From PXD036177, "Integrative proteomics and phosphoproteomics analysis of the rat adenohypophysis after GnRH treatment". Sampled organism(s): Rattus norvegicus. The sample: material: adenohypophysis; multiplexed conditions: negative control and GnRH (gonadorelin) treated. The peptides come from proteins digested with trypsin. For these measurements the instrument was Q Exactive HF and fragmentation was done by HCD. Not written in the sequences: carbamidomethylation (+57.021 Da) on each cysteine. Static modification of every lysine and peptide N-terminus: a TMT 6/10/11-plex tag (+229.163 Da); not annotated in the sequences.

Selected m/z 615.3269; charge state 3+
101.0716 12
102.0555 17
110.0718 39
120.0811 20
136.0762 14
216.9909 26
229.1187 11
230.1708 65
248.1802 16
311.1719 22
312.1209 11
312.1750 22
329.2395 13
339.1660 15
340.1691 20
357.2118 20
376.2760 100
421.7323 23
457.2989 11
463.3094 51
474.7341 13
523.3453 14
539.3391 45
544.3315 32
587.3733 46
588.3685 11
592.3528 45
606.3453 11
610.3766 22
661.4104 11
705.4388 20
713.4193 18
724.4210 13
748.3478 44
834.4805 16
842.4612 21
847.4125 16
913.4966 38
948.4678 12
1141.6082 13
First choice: GW(diox)QDVTATNAYK
Confidence in the match: highly likely, 85%
Modified residues: dioxidation on W2
Error: +3.8 ppm
Explained intensity: 35%
Backbone bonds with an ion: 7 of 11
Organism: Rattus norvegicus
Precursor neutral mass: 1842.959 Da
Order not shown by the fragments: G1-D4, A7-T8
Interpreted peaks: 101.0716 Imm-Q, 136.0762 Imm-Y, 230.1708 whole tag, 376.2760 y1, 539.3391 y2, 610.3766 y3, 724.4210 y4, 748.3478 b4, 847.4125 b5, 948.4678 b6